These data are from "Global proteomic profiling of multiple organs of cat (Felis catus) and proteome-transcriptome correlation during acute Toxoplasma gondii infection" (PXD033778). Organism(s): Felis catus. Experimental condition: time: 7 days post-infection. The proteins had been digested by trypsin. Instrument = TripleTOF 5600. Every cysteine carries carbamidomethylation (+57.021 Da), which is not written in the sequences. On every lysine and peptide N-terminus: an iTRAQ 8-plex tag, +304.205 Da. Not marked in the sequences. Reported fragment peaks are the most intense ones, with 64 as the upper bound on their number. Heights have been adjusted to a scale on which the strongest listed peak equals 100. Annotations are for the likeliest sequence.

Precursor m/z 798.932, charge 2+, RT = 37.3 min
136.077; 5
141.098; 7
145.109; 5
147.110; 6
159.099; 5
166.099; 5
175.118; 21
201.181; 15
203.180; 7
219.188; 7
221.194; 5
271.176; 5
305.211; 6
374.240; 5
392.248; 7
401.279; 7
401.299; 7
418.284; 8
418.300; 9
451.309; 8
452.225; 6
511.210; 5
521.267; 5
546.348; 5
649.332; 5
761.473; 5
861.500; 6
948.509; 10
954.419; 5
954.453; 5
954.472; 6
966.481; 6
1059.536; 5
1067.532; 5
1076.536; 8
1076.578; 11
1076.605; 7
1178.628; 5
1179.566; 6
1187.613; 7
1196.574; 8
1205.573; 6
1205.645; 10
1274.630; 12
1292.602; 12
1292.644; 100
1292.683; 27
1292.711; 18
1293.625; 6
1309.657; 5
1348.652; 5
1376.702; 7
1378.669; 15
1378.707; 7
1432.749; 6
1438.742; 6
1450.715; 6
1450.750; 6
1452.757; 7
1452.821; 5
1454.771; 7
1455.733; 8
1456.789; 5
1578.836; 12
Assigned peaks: b9-NH3 at 1292.64 | y1 at 175.12 | y9 at 1076.58 | y8 at 948.51 | b8 at 1196.57 | y3 at 401.28 | b1 at 392.25 | y10-H2O at 1187.61 | tag ion at 305.21 | b8-NH3 at 1179.57 | y7 at 861.50 | b7 at 1067.53 | y2-NH3 at 271.18 | b6 at 954.45 | b9 at 1309.66 | y9-NH3 at 1059.54
Top hit: SEQSSMLELLR [99%]
Modified residues: only the fixed ones | Theoretical neutral mass: 1595.8496 Da | Explained intensity: 37% | Backbone bonds with an ion: 9 of 10 | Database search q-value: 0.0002 | Species: Felis catus | Measured neutral mass: 1595.849 Da